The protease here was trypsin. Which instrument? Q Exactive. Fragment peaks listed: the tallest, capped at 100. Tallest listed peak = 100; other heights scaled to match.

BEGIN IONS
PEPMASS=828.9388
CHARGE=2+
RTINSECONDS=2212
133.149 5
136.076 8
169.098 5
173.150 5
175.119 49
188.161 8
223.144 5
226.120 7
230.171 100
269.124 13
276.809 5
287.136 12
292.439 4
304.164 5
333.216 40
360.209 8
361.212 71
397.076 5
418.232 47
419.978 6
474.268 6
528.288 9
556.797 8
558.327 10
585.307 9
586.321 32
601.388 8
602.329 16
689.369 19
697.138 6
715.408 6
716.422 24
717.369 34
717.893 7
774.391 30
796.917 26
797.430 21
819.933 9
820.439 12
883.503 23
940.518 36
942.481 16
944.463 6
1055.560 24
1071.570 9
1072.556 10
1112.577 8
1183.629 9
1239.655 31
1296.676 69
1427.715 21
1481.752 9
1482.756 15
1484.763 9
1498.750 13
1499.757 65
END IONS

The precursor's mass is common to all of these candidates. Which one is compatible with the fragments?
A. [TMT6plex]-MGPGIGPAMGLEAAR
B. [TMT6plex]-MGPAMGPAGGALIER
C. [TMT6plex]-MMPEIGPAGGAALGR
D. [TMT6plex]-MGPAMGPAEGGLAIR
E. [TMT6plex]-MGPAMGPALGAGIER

The answer is E. Series b and y, matched ions: 6 for A, 15 for B, 4 for C, 14 for D and 20 for E.

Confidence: very high, 99%
Matched peaks:
mz,ion
169.098,internal PA
175.119,y1
226.120,internal GPA
230.171,whole tag
287.136,y2-NH3
304.164,y2
333.216,a1
361.212,b1
418.232,b2
474.268,y4
528.288,y5-NH3
558.327,a4
585.307,y6-NH3
586.321,b4
602.329,y6
689.369,a5
715.408,y7
717.369,b5
774.391,b6
819.933,p-H2O(2+)
820.439,p-NH3(2+)
883.503,y9
940.518,y10
942.481,b8
1055.560,b9
1071.570,y11
1112.577,b10
1183.629,b11
1239.655,y13
1296.676,y14
1482.756,b14